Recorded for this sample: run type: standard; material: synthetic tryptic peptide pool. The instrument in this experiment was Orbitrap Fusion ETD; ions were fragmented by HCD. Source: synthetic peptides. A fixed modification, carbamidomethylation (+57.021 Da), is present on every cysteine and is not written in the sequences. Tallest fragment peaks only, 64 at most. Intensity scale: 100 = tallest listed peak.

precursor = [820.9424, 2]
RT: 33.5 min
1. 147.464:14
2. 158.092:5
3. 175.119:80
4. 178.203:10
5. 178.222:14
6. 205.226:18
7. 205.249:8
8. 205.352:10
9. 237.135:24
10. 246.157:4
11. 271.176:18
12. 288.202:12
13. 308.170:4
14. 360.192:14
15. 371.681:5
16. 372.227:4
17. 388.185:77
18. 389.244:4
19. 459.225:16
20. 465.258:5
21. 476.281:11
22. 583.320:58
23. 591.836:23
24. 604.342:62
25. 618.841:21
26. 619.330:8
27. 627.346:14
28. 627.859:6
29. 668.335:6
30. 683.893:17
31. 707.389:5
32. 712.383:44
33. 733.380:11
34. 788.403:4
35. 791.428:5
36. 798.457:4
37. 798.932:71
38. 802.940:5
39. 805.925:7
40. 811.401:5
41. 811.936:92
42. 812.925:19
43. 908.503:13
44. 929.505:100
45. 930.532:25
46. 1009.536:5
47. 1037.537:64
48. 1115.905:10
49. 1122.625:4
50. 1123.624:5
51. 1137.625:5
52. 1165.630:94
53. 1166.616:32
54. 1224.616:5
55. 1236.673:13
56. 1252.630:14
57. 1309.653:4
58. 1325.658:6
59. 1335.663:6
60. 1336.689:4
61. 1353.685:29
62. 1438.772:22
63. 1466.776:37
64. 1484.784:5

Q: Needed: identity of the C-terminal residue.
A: Residue: arginine (R).

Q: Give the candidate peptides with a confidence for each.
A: (-17.03)-QYLAPRPVEQSTIR
Posterior probability: 99%
Lower-ranked matches: none

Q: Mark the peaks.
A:
| m/z | ion |
|---|---|
| 929.505 | y8 |
| 1165.630 | b10 |
| 811.936 | p-18^2 |
| 175.119 | y1 |
| 388.185 | b3 |
| 1037.537 | b9 |
| 604.342 | y5 |
| 712.383 | b6 |
| 1466.776 | b13 |
| 1166.616 | b10+i |
| 1353.685 | b12 |
| 591.836 | y10^2 |
| 1438.772 | a13 |
| 618.841 | y11-17^2 |
| 271.176 | y2-17 |
| 683.893 | y12^2 |
| 459.225 | b4 |
| 627.346 | y11^2 |
| 1252.630 | b11 |
| 360.192 | a3 |
| 1236.673 | y11-17 |
| 908.503 | b8 |
| 288.202 | y2 |
| 476.281 | y4 |
| 733.380 | y6 |
| 1335.663 | b12-18 |
| 668.335 | b12-18^2 |
| 1009.536 | a9 |
| 158.092 | y1-17 |
| 465.258 | y8^2 |
| 791.428 | b7-18 |
| 707.389 | int PRPVEQ |
| 372.227 | y3-17 |
| 1336.689 | b12-17 |
| 389.244 | y3 |

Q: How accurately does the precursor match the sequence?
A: That is an error of +1.2 ppm, since the calculated m/z is 820.9414.

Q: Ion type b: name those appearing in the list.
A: b3, b4, b6, b8, b9, b10, b11, b12 and b13.